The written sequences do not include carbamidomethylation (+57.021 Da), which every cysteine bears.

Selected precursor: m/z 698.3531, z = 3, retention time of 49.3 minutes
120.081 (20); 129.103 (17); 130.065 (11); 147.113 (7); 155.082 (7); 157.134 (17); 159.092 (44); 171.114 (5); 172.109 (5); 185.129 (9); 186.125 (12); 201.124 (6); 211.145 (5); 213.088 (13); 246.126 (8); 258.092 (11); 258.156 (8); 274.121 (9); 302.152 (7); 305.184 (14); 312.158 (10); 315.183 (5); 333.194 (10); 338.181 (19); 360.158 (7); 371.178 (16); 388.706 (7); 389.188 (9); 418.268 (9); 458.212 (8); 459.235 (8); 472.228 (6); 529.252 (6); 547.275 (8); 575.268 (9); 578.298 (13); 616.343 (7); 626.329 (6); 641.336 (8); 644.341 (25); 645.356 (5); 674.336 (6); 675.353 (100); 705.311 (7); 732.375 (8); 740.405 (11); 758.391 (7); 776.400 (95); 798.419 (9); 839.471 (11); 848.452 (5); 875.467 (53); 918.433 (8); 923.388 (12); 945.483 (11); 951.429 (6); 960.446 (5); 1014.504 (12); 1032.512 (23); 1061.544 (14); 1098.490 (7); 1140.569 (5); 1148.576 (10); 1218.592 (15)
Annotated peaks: [(147.113, "y(1)+"), (305.184, "y(3)+"), (418.268, "y(4)+"), (578.298, "y(5)+"), (675.353, "y(6)+"), (338.181, "y(6)++"), (776.400, "y(7)+"), (388.706, "y(7)++"), (875.467, "y(8)+"), (1061.544, "y(9)+"), (1148.576, "y(10)+"), (186.125, "b(2)+"), (333.194, "b(3)+"), (644.341, "b(6)+"), (798.419, "b(8)+"), (945.483, "b(9)+"), (1032.512, "b(10)+"), (1218.592, "b(11)+"), (758.391, "b(14)++"), (129.103, "y(1)-H2O+"), (201.124, "y(2)-NH3+"), (315.183, "b(3)-H2O+"), (626.329, "b(6)-H2O+"), (1014.504, "b(10)-H2O+"), (616.343, "a(6)+"), (155.082, "internal PG"), (213.088, "internal PD"), (246.126, "internal SW-CO"), (258.092, "internal PC"), (274.121, "internal SW"), (302.152, "internal PGF"), (312.158, "internal PDV"), (360.158, "internal FPD"), (371.178, "internal PCI"), (458.212, "internal VTPC"), (472.228, "internal TPCI"), (575.268, "internal PGFSW"), (674.336, "internal PGFSWV"), (120.081, "imm. F"), (159.092, "imm. W")]
Possible sequences:
- GKFPDVPGFSWVTPCISAK - 99%
Modifications: only the fixed ones | Elemental formula: C98H145N23O26S | Calculated monoisotopic mass: 2092.0452 Da | Mass error: -3.7 ppm | Explained intensity: 78% | Bonds covered: 13 of 18 | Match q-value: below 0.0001 | Taxon: Mus musculus | Precursor neutral mass: 2092.037 Da | Stretches of unproven order: G1-K2, P4-V6, P7-G8, S17-A18

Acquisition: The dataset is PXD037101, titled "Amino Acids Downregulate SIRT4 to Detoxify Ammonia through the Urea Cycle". The sample derives from Mus musculus. Sample details: material: liver; extract: carbamyl-lysine peptide immunoenrichment. Proteins were proteolysed with trypsin. The measurements used Orbitrap Fusion Lumos as the mass spectrometer and HCD for fragmentation.